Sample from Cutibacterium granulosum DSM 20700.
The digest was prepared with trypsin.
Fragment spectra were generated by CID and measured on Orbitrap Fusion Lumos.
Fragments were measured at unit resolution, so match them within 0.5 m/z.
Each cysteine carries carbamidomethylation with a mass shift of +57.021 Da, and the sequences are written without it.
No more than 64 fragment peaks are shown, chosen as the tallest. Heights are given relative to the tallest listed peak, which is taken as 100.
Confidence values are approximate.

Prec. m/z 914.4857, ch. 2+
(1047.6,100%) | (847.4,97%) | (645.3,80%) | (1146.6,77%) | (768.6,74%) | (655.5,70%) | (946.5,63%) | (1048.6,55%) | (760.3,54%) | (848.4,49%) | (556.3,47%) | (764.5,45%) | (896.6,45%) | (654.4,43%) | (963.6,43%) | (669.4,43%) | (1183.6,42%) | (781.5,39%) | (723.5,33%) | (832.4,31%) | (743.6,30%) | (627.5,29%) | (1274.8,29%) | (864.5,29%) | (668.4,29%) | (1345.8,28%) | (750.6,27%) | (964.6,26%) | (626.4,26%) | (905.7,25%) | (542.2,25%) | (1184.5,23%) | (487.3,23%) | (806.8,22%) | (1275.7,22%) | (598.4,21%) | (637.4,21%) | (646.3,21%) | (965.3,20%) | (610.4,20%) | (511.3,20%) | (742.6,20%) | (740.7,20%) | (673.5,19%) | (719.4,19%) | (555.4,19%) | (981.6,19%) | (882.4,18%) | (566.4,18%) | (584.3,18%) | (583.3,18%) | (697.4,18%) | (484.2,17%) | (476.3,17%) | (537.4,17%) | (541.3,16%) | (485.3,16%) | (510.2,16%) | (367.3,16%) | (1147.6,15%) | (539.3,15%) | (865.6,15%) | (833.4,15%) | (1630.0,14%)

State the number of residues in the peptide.
The peptide is 17 residues long.

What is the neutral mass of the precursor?
1826.957 Da, i.e. (m/z − 1.00728) × 2.

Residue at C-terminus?
Lysine (K).

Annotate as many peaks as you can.
645.3 = y5, 760.3 = y6, 847.4 = y7, 946.5 = y8, 1047.6 = y9, 1146.6 = y10, 1274.8 = y11, 1345.8 = y12, 673.5 = y12++, 1630.0 = y15, 781.5 = b8, 882.4 = b9, 981.6 = b10, 1183.6 = b12, 537.4 = b6-NH3, 764.5 = b8-NH3, 864.5 = b9-H2O, 963.6 = b10-H2O, 654.4 = a7, 905.7 = prec-H2O++, 646.3 = y5 iso1, 848.4 = y7 iso1, 1048.6 = y9 iso1, 1147.6 = y10 iso1, 1184.5 = b12 iso1, 1275.7 = y11 iso1

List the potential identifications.
VVGNLAQVTVSDPQSWK
Match probability: 0.99

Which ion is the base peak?
The peak at m/z 1047.6 belongs to y9, i.e. the last 9 residues (TVSDPQSWK), charge 1+.

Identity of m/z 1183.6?
The identity of the m/z 1183.6 peak is b12: the first 12 residues (VVGNLAQVTVSD), charge 1+.

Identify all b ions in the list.
b8, b9, b10 and b12.